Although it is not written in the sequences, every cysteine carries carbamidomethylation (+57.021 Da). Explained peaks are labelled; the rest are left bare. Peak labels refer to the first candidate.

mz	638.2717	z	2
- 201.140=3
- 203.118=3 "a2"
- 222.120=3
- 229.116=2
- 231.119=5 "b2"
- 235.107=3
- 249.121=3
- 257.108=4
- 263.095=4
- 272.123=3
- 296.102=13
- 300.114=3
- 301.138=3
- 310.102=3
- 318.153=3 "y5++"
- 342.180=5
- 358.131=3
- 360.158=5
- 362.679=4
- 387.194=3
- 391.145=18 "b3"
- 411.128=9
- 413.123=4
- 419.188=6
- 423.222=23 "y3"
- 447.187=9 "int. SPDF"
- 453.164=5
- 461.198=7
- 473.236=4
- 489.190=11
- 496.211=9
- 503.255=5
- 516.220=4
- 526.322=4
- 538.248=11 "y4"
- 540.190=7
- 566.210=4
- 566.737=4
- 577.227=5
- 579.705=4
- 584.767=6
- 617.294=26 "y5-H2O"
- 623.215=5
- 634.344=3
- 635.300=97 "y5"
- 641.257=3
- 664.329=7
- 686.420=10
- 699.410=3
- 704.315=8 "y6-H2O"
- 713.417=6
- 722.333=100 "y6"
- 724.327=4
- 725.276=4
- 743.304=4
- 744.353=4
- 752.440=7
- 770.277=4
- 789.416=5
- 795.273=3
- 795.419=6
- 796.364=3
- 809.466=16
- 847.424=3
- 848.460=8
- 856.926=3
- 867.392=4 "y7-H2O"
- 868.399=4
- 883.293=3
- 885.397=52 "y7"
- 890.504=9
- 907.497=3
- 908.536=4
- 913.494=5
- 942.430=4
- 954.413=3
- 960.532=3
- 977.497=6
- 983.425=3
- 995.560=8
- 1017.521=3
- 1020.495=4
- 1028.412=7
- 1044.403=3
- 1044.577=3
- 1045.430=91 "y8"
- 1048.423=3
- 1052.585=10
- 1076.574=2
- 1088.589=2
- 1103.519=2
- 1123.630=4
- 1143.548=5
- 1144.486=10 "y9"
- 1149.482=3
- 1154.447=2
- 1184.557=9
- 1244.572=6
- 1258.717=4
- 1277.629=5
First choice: MVCYSPDFEK
Confidence: secure, 99%
Other candidates: n/a
Modifications: only the fixed ones | Molecular formula: C56H82N12O18S2 | Mass error: -1.8 ppm | Share of listed intensity explained: 53% | Bond coverage: 7 of 9 | Order taken from the database: F8-K10

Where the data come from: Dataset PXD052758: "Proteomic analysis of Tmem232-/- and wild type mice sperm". In terms of species, the sample is from Mus musculus. Recorded for this sample: material: sperm from caudal epididymis; time: 8 weeks old; multiplexed genotypes: Tmem232 knockout and wild type. Digestion enzyme: trypsin. Recorded on timsTOF Pro. These are deconvoluted peaks, so an ion of higher charge, the precursor included, can appear at its 1+ m/z.